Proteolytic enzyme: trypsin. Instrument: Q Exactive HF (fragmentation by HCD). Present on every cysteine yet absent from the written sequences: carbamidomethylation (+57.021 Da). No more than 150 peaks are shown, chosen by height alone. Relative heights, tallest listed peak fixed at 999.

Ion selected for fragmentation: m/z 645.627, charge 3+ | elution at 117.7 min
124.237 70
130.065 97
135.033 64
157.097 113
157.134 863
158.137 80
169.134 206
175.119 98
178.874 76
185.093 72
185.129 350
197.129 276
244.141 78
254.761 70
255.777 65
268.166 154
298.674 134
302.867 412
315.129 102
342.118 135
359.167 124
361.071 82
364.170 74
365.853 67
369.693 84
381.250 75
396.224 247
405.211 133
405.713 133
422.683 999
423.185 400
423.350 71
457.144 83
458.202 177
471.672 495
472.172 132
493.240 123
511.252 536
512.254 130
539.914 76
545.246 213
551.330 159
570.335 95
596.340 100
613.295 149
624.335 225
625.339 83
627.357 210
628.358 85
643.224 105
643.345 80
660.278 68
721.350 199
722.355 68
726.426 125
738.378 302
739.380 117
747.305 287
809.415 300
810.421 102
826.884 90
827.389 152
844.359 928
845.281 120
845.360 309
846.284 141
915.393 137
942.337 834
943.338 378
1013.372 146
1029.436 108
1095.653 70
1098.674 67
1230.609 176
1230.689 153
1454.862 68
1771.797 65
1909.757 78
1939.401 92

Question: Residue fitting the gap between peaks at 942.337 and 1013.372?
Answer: Spacing 71.035 -> alanine (A), residue mass 71.037.

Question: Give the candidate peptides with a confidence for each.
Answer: AIPVAQDLNAPSDWDS(+79.97)R (near certain)

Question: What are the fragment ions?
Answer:
| m/z | ion |
|---|---|
| 157.097 | internal PS-CO |
| 157.134 | a2 |
| 158.137 | a2 iso1 |
| 169.134 | internal PV-CO |
| 175.119 | y1 |
| 185.093 | internal PS |
| 185.129 | b2 |
| 197.129 | internal PV |
| 244.141 | y2-H3PO4 |
| 268.166 | internal PVA |
| 315.129 | internal AQD |
| 342.118 | y2 |
| 359.167 | y3-H3PO4 |
| 381.250 | b4 |
| 396.224 | internal PVAQ |
| 422.683 | y7-H3PO4^2 |
| 423.185 | y7-H3PO4^2 iso1 |
| 457.144 | y3 |
| 458.202 | y8-H3PO4^2 |
| 471.672 | y7^2 |
| 472.172 | y7^2 iso1 |
| 511.252 | internal PVAQD |
| 512.254 | internal PVAQD iso1 |
| 545.246 | y4-H3PO4 |
| 624.335 | internal PVAQDL |
| 625.339 | internal PVAQDL iso1 |
| 643.224 | y4 |
| 660.278 | y5-H3PO4 |
| 747.305 | y6-H3PO4 |
| 826.884 | y15-H3PO4^2 |
| 827.389 | y15-H3PO4^2 iso1 |
| 844.359 | y7-H3PO4 |
| 845.281 | y6 |
| 845.360 | y7-H3PO4 iso1 |
| 915.393 | y8-H3PO4 |
| 942.337 | y7 |
| 943.338 | y7 iso1 |
| 1013.372 | y8 |
| 1029.436 | y9-H3PO4 |

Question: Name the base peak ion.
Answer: You are looking at y7-H3PO4^2 at m/z 422.683, which corresponds to the last 7 residues (PSDWDSR), charge 2+ after loss of phosphoric acid.